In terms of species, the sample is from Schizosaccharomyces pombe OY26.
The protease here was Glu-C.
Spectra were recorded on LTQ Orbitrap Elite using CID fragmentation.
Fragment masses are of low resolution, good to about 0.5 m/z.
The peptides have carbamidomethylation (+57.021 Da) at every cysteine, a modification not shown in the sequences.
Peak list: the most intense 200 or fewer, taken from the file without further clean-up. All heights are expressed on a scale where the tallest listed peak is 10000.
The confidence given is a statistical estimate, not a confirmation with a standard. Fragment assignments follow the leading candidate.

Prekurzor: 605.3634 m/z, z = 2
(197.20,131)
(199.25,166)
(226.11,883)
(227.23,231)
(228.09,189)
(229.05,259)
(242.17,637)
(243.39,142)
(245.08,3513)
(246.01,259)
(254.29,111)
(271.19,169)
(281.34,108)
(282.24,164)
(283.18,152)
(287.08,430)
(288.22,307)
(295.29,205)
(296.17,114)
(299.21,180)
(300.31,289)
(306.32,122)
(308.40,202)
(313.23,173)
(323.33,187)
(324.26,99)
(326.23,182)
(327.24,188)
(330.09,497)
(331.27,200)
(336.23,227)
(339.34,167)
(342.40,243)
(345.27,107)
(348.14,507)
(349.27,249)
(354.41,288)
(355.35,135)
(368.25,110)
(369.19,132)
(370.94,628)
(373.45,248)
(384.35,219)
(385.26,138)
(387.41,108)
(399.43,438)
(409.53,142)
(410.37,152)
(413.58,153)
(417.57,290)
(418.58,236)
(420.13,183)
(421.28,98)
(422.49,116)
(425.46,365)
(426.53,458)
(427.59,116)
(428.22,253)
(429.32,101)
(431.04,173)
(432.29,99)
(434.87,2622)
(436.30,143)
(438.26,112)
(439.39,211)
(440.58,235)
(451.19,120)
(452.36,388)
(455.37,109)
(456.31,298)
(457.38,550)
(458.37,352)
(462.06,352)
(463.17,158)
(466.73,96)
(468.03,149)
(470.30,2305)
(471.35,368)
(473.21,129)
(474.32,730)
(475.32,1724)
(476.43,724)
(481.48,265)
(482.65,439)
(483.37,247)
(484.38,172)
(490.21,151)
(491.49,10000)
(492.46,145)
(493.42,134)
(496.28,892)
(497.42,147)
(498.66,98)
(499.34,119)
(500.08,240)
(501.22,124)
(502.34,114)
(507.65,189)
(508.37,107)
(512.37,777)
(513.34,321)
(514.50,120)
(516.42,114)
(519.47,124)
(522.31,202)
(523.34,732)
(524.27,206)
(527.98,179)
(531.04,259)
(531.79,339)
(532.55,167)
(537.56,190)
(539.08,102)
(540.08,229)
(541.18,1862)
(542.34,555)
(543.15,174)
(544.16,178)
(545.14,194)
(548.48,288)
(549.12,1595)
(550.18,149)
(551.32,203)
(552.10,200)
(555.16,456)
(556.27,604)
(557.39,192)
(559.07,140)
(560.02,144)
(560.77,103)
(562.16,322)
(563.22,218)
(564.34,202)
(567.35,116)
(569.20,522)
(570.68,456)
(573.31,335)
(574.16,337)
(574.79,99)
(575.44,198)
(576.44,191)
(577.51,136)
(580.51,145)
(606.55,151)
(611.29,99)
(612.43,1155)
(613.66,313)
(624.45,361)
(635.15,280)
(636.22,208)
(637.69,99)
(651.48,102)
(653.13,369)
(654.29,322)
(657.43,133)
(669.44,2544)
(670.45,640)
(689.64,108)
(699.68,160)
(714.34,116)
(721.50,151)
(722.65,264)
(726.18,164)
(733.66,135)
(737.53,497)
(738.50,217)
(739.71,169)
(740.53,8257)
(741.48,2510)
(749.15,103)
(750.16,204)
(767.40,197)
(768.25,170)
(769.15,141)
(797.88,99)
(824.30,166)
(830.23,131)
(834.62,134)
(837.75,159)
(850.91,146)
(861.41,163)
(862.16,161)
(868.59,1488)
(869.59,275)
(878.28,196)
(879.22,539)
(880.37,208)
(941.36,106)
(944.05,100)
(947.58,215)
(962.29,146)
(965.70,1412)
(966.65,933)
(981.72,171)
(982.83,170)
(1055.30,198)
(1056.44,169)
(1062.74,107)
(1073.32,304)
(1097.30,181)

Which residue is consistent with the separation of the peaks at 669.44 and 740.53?
Observed 71.09, residue mass 71.04, matched to alanine (A).

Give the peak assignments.
- y2 +PE, 245.08
- y6, 669.44
- y7 +A, 740.53
- y8 +K, 868.59
- y8(2+), 434.87
- y9(2+) +I, 491.49
- y10(2+) +D, 549.12
- b6, 612.43
- b9 +KPK, 965.70
- b5-18, 523.34
- b9-18, 947.58
- y4 or b4, 470.30
- y6 13C, 670.45
- y7 13C, 741.48
- y8 13C, 869.59
- b9 13C, 966.65

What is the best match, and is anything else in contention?
1) LDIKAAKPKPE [0.99]

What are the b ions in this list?
b6 and b9.

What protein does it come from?
Enolase 1-1 (eno101, P40370), residues 260 to 270.